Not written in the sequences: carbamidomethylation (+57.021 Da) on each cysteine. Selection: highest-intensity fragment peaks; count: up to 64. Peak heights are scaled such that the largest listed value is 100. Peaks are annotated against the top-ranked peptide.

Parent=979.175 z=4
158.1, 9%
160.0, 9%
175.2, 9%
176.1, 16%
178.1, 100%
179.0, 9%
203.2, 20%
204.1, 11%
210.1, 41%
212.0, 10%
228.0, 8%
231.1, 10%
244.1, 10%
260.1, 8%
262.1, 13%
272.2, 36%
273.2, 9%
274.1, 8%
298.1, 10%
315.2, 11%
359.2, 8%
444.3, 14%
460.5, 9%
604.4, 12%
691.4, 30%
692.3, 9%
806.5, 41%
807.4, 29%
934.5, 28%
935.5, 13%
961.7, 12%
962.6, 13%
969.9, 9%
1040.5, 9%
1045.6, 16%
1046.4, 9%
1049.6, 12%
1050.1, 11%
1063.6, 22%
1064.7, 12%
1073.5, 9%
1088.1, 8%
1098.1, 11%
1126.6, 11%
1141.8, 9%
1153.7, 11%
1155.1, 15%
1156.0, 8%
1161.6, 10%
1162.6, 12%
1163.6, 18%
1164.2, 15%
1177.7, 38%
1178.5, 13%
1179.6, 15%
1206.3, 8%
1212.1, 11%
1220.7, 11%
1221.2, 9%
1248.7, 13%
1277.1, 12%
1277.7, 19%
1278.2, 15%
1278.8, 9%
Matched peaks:
- y1, 175.2
- y2, 272.2
- y4, 444.3
- y5, 604.4
- y6, 691.4
- y7, 806.5
- y8, 934.5
- y9, 1063.6
- y10, 1177.7
- y11, 1248.7
- b3, 359.2
- b8, 1073.5
- b19²⁺, 1163.6
- b21²⁺, 1277.1
- a2, 203.2
- y6+i, 692.3
- y8+i, 935.5
- y9+i, 1064.7
- y10+i, 1178.5
Candidate peptides:
1) MVQEQCCHNQLEELHCATGINLANEQDSCTAPR (0.99)
Chemical formula: C155H249N51O58S5
Calculated monoisotopic mass: 3912.6706 Da
Explained intensity: 36%
Cleavages seen: 14 of 32
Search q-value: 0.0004
Measured neutral mass: 3912.671 Da
Order not shown by the fragments: M1-Q3, E4-H8, N9-G19, I20-N21, T30-A31

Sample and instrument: Digestion enzyme: trypsin. Fragmentation used: HCD. The fragment scans are low resolution (about ±0.5 m/z).